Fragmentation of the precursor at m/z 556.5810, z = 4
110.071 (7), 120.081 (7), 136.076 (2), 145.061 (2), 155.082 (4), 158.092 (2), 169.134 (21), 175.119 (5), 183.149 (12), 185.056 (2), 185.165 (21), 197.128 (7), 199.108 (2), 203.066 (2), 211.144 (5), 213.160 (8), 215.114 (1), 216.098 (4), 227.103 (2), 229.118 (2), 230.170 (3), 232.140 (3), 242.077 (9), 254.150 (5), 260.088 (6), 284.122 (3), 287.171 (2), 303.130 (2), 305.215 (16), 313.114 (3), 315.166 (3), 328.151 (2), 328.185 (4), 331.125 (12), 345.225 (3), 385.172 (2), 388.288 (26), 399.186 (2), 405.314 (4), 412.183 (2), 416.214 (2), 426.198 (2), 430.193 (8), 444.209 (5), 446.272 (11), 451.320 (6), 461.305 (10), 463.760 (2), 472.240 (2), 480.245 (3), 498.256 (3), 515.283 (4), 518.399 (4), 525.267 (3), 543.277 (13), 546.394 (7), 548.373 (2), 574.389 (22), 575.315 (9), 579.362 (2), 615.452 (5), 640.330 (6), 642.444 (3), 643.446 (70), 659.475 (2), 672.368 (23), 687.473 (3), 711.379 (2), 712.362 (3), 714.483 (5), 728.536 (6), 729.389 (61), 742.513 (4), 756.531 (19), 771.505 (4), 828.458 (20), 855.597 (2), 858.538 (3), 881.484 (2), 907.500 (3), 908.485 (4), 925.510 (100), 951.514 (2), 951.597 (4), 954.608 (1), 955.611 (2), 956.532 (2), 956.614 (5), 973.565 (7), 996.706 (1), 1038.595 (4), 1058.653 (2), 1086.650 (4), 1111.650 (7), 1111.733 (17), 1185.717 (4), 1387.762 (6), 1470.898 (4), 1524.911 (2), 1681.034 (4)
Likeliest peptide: VLDSGAPIK[+304.2071]IPVGPETLGR
Estimated confidence: secure, 99%
PTMs: a TMTpro tag on K9 | Theoretical neutral mass: 2222.2959 Da | Precursor error: -0.5 ppm | Share of listed intensity explained: 72% | Bonds covered: 16 of 18 | Neutral mass: 2222.295 Da | Order not fixed by the main ion series: V1-L2, S4-G5
Explained peaks:
145.061 → int(SG)
155.082 → int(GP)
158.092 → y1-NH3
169.134 → int(PV-CO)
175.119 → y1
183.149 → int(PI-CO)
185.056 → int(DS-H2O)
185.165 → a2
197.128 → int(PV)
199.108 → int(PE-CO)
203.066 → int(DS)
211.144 → int(PI)
213.160 → b2
215.114 → y2-NH3
216.098 → int(SGA)
227.103 → int(PE)
229.118 → int(LD)
232.140 → y2
242.077 → int(DSG-H2O)
254.150 → int(PVG)
260.088 → int(DSG)
284.122 → int(GPE)
305.215 → whole tag
328.151 → int(PET)
328.185 → b3
331.125 → int(DSGA)
345.225 → y3
385.172 → int(GPET)
446.272 → y4
472.240 → b5
480.245 → int(PVGPE)
498.256 → int(PETLG)
515.283 → a6
518.399 → int(IK[+304.2071]-CO)
525.267 → b6-H2O
543.277 → b6
546.394 → int(IK[+304.2071])
575.315 → y5
640.330 → b7
643.446 → int(PIK[+304.2071])
659.475 → int(IK[+304.2071]I)
672.368 → y6
711.379 → y7-H2O
712.362 → y7-NH3
714.483 → int(APIK[+304.2071])
729.389 → y7
742.513 → int(K[+304.2071]IPV)
756.531 → int(PIK[+304.2071]I)
828.458 → y8
907.500 → y9-H2O
908.485 → y9-NH3
925.510 → y9
1038.595 → y10
1185.717 → b9
1470.898 → y11
1681.034 → y13

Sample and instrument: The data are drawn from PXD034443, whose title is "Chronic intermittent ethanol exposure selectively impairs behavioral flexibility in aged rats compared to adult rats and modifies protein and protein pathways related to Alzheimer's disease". The sample was prepared from Rattus norvegicus. Conditions of this sample: material: hippocampus; time: young adult (8 weeks old at start); tmt mix: ethanol gavage and water gavage rats; fraction: 5. enzyme=trypsin. For these measurements the instrument was Q Exactive HF.